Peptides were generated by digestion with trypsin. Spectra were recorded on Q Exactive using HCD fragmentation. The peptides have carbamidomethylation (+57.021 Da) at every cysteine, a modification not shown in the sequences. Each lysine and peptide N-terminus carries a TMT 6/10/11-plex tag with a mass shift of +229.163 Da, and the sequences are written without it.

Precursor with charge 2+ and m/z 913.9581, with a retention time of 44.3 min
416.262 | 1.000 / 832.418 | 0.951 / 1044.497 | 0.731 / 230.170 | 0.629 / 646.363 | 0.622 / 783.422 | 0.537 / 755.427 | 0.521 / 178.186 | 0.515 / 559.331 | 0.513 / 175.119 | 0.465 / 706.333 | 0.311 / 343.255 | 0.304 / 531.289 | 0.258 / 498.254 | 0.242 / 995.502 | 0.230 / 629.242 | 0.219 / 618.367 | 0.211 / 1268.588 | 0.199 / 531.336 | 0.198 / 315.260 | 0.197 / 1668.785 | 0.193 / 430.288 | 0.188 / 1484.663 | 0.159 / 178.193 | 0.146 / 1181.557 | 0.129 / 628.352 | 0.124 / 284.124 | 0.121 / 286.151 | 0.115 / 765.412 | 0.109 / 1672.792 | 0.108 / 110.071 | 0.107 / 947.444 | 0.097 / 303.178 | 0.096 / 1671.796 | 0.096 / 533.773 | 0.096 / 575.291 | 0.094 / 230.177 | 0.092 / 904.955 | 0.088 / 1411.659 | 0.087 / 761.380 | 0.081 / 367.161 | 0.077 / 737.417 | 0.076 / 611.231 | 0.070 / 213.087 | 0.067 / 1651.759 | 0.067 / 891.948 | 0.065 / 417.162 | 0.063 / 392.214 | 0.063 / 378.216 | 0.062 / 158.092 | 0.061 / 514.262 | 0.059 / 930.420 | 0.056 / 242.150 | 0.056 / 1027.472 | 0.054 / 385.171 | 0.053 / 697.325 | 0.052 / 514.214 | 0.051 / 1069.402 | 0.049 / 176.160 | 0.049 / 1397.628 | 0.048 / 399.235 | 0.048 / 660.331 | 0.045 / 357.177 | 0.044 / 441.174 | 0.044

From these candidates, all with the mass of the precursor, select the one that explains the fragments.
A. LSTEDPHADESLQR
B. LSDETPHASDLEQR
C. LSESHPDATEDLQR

Answer C: LSESHPDATEDLQR.

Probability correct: 99%
Fragment ions: 110.07 (immonium H), 158.09 (y1-NH3), 175.12 (y1), 213.09 (internal PD), 230.17 (cleaved tag), 242.15 (internal LQ), 284.12 (internal PDA), 286.15 (y2-NH3), 303.18 (y2), 315.26 (a1), 343.26 (b1), 357.18 (internal DLQ), 385.17 (internal PDAT), 399.24 (y3-NH3), 416.26 (y3), 417.16 (internal DATE), 430.29 (b2), 441.17 (internal SESH), 498.25 (b7(2+)), 514.21 (internal PDATE), 514.26 (y4-NH3), 531.29 (y4), 531.34 (a3), 533.77 (b8(2+)), 559.33 (b3), 575.29 (b9-H2O(2+)), 618.37 (a4), 628.35 (b4-H2O), 629.24 (internal PDATED), 646.36 (b4), 660.33 (y5), 697.33 (b11-H2O(2+)), 706.33 (b11(2+)), 755.43 (a5), 761.38 (y6), 765.41 (b5-H2O), 783.42 (b5), 832.42 (y7), 904.96 (precursor-H2O(2+)), 930.42 (y8-NH3), 947.44 (y8), 995.50 (b7), 1027.47 (y9-NH3), 1044.50 (y9), 1181.56 (y10), 1268.59 (y11), 1397.63 (y12), 1411.66 (b11), 1484.66 (y13)